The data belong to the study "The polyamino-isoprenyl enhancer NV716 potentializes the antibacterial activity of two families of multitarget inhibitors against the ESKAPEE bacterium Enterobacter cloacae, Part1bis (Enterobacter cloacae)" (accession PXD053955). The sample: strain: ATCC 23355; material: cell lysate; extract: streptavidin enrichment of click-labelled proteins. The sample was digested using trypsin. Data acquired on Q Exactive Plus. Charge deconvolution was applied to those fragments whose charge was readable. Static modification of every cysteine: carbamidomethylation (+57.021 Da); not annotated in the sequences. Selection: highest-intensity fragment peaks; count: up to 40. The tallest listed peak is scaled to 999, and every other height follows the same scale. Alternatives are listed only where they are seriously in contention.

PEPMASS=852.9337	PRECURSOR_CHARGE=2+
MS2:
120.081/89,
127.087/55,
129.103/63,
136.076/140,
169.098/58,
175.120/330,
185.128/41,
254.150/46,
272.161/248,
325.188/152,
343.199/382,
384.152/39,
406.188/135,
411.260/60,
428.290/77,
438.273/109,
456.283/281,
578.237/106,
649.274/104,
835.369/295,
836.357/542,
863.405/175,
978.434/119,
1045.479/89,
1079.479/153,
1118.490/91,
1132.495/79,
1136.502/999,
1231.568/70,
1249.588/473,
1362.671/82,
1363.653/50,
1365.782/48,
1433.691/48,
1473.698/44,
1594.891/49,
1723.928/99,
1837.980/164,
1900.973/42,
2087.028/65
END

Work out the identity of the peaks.
y1: 175.120
y3: 406.188
y5: 578.237
y6: 649.274
y8: 863.405
y9: 978.434
y10: 1079.479
y11: 1136.502
y12: 1249.588
y13: 1362.671
b3: 272.161
b4: 343.199
b5: 456.283
y11-H2O: 1118.490
y12-H2O: 1231.568
b3-H2O: 254.150
b4-H2O: 325.188
b5-H2O: 438.273
a5: 428.290
AL internal: 185.128

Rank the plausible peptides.
SALALIGTDTLAGDACR
Confidence: secure

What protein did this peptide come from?
Phosphoenolpyruvate--protein phosphotransferase (ptsP, A0AAW6S5H9), residues 49 to 65.